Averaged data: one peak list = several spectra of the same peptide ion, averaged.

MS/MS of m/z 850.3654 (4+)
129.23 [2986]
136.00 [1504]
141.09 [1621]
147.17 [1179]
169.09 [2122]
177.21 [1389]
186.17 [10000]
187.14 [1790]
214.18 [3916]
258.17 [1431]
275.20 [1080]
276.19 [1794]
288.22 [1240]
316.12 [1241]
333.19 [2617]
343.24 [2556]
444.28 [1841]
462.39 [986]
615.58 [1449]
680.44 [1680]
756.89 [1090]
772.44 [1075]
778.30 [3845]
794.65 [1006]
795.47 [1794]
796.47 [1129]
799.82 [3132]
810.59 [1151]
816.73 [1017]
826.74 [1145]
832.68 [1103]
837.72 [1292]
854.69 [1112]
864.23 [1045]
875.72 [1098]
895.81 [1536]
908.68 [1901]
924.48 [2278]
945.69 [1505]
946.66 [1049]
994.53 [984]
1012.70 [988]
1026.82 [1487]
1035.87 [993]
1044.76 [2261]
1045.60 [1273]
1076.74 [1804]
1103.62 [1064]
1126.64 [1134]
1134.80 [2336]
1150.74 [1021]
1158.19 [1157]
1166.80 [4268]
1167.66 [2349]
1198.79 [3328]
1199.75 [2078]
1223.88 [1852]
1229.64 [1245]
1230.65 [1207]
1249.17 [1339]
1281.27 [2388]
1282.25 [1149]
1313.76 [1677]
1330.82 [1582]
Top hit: NVEGFQVDNPFTNM[Oxidation]HEM[Oxidation]M[Oxidation]PSHLDFEEQK
Probability correct: 99%
Modifications: oxidation on M14, oxidation on M17 and oxidation on M18
Intensity explained: 37%
Order taken from the database: N1-V2, G4-D8, P10-M14, H15-M18, P19-S20, F24-E26
Peaks accounted for:
mz,ion
147.17,y1 +K
275.20,y2 +Q
680.44,y5 +FEE
795.47,y6 +D
908.68,y7 +L
1045.60,y8 +H
1229.64,y10 +PS
615.58,y10++
895.81,y14++
1198.79,y19++
799.82,y19+++
837.72,y20+++ +N
214.18,b2 +NV
343.24,b3 +E
129.23,y1-H2O
186.17,a2
1076.74,y17++ or b18-H2O++
796.47,y6 isotope

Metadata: Taxonomy: Zea mays. Spectra were acquired by HCD fragmentation. The fragment scans are low resolution (about ±0.5 m/z).